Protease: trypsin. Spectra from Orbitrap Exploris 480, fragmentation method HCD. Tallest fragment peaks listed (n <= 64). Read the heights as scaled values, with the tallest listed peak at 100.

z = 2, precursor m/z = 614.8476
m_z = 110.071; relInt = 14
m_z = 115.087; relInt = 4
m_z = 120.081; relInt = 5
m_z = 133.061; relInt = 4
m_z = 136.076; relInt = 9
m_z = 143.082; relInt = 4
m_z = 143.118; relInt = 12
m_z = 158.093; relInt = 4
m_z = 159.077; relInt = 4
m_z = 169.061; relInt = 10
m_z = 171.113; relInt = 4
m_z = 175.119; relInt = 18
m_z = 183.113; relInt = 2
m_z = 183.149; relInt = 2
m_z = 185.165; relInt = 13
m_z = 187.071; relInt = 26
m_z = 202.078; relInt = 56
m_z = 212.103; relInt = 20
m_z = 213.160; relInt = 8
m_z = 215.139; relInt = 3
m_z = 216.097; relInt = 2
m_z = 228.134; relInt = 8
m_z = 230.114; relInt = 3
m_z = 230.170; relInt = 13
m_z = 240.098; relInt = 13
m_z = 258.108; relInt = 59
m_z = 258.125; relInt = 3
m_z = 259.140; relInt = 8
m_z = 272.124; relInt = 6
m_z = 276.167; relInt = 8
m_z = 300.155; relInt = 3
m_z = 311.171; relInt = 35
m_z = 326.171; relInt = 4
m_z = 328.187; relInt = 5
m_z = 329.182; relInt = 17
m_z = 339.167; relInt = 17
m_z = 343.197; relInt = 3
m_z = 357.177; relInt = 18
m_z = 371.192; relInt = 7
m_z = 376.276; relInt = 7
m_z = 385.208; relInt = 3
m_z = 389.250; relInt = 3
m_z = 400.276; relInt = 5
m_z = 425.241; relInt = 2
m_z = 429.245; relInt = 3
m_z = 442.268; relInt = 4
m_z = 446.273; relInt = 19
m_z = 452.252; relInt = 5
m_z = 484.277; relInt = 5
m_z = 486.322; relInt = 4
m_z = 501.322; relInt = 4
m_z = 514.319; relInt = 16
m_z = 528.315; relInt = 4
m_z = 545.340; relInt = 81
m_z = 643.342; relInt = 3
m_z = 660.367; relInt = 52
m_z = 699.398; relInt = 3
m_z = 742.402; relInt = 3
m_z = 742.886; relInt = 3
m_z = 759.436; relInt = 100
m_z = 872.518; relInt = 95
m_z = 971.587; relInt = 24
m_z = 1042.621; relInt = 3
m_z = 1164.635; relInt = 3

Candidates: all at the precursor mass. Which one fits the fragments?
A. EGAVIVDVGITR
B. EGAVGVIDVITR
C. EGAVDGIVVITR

A: EGAVIVDVGITR.

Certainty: confident, 99%
Annotation: 143.118 (int. AV-CO), 158.093 (y1-NH3), 159.077 (a2), 169.061 (b2-H2O), 171.113 (int. AV), 175.119 (y1), 185.165 (int. VI-CO), 187.071 (b2), 213.160 (int. VI), 215.139 (int. IT), 228.134 (int. GAV), 230.114 (a3), 240.098 (b3-H2O), 258.108 (b3), 259.140 (y2-NH3), 272.124 (int. DVG), 276.167 (y2), 328.187 (int. IVD), 329.182 (a4), 339.167 (b4-H2O), 357.177 (b4), 371.192 (int. VDVG), 385.208 (int. DVGI), 389.250 (y3), 429.245 (y4-NH3), 446.273 (y4), 452.252 (b5-H2O), 528.315 (y5-NH3), 545.340 (y5), 643.342 (y6-NH3), 660.367 (y6), 742.402 (y7-NH3), 759.436 (y7), 872.518 (y8), 971.587 (y9), 1042.621 (y10)